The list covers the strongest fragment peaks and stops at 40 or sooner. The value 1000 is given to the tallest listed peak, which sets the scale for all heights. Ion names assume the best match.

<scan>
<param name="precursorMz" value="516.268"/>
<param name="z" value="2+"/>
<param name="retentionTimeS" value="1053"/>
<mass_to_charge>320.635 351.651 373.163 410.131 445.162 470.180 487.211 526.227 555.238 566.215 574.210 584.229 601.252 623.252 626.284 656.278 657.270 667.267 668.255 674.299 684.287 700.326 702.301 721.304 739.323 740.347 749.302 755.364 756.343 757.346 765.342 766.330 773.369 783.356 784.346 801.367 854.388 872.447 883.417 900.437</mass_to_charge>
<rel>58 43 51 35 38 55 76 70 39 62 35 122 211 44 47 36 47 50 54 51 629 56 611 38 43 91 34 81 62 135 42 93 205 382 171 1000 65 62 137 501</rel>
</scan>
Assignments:
801.367 b7+
684.287 b6-H2O+
702.301 b6+
900.437 b8+
783.356 b7-H2O+
601.252 b5+
773.369 a7+
784.346 b7-NH3+
883.417 b8-NH3+
584.229 b5-NH3+
487.211 b4+
872.447 a8+
470.180 b4-NH3+
373.163 b3+
674.299 a6+
351.651 b6++
445.162 DNNT internal
Proposed sequence: KEDNNTVVL
ID confidence: 99%
Chemical formula: C43H74N12O17; Theoretical neutral mass: 1030.5295 Da; Bond coverage: 6 of 8; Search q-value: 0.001

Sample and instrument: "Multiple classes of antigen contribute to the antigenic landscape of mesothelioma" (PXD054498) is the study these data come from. Sample species: Homo sapiens. Experimental condition: material: pleural effusion cells; clinical group: epithelioid malignant pleural mesothelioma; extract: HLA class I peptides (W6/32 immunoprecipitation). Protease digestion: not performed. Instrument | Bruker Daltonics timsTOF series.